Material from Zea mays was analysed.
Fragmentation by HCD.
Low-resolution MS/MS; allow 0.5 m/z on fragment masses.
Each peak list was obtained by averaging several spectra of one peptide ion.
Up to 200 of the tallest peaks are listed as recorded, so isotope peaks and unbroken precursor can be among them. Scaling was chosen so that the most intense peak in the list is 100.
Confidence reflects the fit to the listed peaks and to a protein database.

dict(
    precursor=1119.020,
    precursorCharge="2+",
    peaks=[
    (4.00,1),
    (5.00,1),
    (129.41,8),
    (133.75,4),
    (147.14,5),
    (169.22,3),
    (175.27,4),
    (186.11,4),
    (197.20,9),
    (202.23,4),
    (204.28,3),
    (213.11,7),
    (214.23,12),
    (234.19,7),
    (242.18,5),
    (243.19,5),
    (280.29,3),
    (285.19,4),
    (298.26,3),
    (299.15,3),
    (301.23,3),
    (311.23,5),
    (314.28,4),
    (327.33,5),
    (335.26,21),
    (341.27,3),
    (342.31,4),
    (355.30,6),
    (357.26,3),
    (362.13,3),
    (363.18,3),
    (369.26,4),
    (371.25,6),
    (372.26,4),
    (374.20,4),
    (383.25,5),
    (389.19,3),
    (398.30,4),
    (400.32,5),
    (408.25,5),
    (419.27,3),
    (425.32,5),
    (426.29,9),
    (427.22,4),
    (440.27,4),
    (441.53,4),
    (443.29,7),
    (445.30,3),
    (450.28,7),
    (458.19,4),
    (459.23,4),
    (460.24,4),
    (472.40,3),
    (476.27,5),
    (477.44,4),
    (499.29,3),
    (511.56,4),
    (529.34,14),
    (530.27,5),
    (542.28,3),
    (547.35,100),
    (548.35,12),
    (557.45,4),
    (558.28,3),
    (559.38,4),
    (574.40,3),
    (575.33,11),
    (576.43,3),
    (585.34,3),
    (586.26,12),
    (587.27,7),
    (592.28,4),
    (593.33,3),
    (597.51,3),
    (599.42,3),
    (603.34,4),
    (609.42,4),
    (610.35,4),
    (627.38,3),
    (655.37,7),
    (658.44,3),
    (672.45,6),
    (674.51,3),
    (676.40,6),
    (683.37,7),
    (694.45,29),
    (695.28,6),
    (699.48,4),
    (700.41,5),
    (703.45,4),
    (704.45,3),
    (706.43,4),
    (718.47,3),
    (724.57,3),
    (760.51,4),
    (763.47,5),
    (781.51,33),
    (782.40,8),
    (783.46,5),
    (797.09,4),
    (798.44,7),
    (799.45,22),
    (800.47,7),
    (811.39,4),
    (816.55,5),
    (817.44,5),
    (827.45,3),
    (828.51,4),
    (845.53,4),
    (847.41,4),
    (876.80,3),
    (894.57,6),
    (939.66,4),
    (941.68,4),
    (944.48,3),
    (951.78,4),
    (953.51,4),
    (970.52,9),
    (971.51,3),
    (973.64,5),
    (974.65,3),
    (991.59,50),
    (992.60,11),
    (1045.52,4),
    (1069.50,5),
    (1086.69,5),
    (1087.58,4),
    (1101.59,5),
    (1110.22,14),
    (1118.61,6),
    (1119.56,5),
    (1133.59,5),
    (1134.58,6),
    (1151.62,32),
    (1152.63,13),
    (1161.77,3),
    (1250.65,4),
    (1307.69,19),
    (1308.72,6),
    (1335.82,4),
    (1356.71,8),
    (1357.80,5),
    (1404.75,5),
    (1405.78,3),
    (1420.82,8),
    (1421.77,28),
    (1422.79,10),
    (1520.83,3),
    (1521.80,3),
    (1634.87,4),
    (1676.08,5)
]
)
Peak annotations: {"147.14": "y1+", "214.23": "a2+", "234.19": "y2+", "242.18": "b2+", "301.23": "a3+", "311.23": "b3-H2O+", "335.26": "y3+", "425.32": "b4-H2O+", "426.29": "b4-NH3+", "427.22": "b4-NH3+ 13C", "443.29": "b4+", "450.28": "y4+", "529.34": "y5-H2O+", "547.35": "y5+", "548.35": "y5+ 13C", "575.33": "a5+", "585.34": "b5-H2O+", "586.26": "b5-NH3+", "603.34": "b5+", "676.40": "y6-H2O+", "694.45": "y6+", "695.28": "y6+ 13C", "700.41": "b6-NH3+", "763.47": "y7-H2O+", "781.51": "y7+", "782.40": "y7+ 13C", "798.44": "b7-H2O+", "799.45": "b7-NH3+", "800.47": "b7-NH3+ 13C", "816.55": "b7+", "894.57": "y8+", "970.52": "b9-NH3+", "971.51": "b9-NH3+ 13C", "991.59": "y9+", "992.60": "y9+ 13C", "1069.50": "b10-NH3+", "1086.69": "b10+", "1087.58": "b10+ 13C", "1110.22": "parent-H2O++", "1133.59": "y10-H2O+", "1134.58": "y10-NH3+", "1151.62": "y10+", "1152.63": "y10+ 13C", "1250.65": "y11+", "1307.69": "y12+", "1308.72": "y12+ 13C", "1404.75": "y13-NH3+", "1405.78": "y13-NH3+ 13C", "1421.77": "y13+", "1422.79": "y13+ 13C", "1520.83": "y14+", "1521.80": "y14+ 13C", "1634.87": "y15+"}
ID: QISNC[Carbamidomethyl]NVNGVC[Carbamidomethyl]PLSFPDTSK
P(correct): 99%
Mods: carbamidomethylation on C5 and carbamidomethylation on C11 | Theoretical neutral mass: 2236.0253 Da | Residues the ladder does not order: Q1-I2, S3-N4